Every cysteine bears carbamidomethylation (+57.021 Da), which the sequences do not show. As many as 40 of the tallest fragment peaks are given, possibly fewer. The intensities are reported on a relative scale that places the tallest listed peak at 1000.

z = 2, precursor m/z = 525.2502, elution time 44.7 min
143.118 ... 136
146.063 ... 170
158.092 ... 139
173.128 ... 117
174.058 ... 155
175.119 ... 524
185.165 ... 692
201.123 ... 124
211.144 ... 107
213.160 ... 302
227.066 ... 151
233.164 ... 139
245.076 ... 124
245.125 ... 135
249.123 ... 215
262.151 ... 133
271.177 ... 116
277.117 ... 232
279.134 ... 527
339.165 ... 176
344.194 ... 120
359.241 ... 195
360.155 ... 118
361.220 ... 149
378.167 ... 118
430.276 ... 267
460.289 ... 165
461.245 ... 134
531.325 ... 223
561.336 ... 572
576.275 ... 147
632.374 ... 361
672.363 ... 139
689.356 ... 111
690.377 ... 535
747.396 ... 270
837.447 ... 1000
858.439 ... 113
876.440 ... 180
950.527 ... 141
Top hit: (+42.01)-MEDTTAALR
Posterior probability: 99%
Also possible: n/a
Chemical formula: C42H72N12O17S
Monoisotopic mass: 1048.4859 Da
Mass error: -0.1 ppm
Backbone bonds with an ion: 7 of 8
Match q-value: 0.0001
Assigned peaks:
* 146.063 = a1
* 158.092 = y1-NH3
* 174.058 = b1
* 175.119 = y1
* 271.177 = y2-NH3
* 359.241 = y3
* 430.276 = y4
* 531.325 = y5
* 632.374 = y6
* 747.396 = y7
* 858.439 = y8-H2O
* 876.440 = y8
Likely co-fragmented peptide: VLFETVVSR (2+), giving b2 213.160, y2 262.151, y3 361.220, y4 460.289, y5 561.336, y6 690.377, y7 837.447, y8 950.527

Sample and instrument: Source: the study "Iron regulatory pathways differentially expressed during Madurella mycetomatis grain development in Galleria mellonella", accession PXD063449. The sample was sourced from Madurella mycetomatis. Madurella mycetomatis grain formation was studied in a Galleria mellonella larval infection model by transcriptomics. Sample conditions: strain: MM55; material: mycelia; treatment: iron limitation; time: 7 days; medium: iron-deplete yeast nitrogen base with glucose and glutamine, pH 6.5; extract: SDS lysate, FASP tryptic digest. The digest was prepared with trypsin. Acquisition: HCD on Q Exactive.